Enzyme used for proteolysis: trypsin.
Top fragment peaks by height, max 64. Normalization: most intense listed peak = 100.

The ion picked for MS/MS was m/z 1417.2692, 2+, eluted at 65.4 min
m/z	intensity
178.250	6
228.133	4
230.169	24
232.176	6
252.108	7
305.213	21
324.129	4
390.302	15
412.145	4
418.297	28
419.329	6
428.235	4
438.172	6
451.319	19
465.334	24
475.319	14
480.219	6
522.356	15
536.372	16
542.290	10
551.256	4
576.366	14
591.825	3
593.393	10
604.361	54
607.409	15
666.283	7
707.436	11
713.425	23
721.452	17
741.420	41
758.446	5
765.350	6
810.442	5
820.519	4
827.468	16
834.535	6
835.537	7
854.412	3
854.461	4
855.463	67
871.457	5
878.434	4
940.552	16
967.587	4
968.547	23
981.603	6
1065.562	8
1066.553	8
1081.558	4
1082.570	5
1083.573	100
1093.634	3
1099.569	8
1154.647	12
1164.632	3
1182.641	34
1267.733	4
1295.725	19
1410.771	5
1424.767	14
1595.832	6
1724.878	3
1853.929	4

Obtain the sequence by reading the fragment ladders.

A neutral mass of 2832.524 Da follows from the precursor at m/z 1417.2692 with charge 2+.

Stepping through the y ions from the C-terminus, beginning from water plus a proton (19.018):
y1 451.319: +432.301 = K(+304.21)
y2 522.356: +71.037 = A
y3 593.393: +71.037 = A
y4 707.436: +114.043 = N
y5 820.519: +113.083 = L/I
y6 967.587: +147.068 = F
The last y ion falls 1865.94 short of MH+, which corresponds to an unresolved gap

b series (read from the N-terminus; start 1.007, a proton):
b1 418.297: +417.290 = L/I with the terminal +304.21
b2 475.319: +57.022 = G
b3 604.361: +129.042 = E
b4 741.420: +137.059 = H
b5 855.463: +114.043 = N
b6 968.547: +113.084 = L/I

Given the precursor mass, the b ion at 968.547 and the y ion at 967.587 break bonds that are 898.40 apart: an unresolved gap

These steps get as far as [TMTpro]-LGEHNL[898.40 Da]FLNAAK[TMTpro], leaving the gaps open. Any L could be I.

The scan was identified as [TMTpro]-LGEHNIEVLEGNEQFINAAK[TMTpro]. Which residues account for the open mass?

The gap of 898.40 is EVLEGNEQ, calculated 898.403.
The peptide's calculated mass is 2832.527 Da.

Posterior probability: 0.99
Explained peaks:
  305.213 tag ion
  324.129 GEH internal
  390.302 a1
  418.297 b1
  438.172 GEHN internal
  451.319 y1
  475.319 b2
  522.356 y2
  576.366 a3
  593.393 y3
  604.361 b3
  707.436 y4
  713.425 a4
  741.420 b4
  810.442 y12-H2O 2+
  820.519 y5
  827.468 a5
  855.463 b5
  940.552 a6
  967.587 y6
  968.547 b6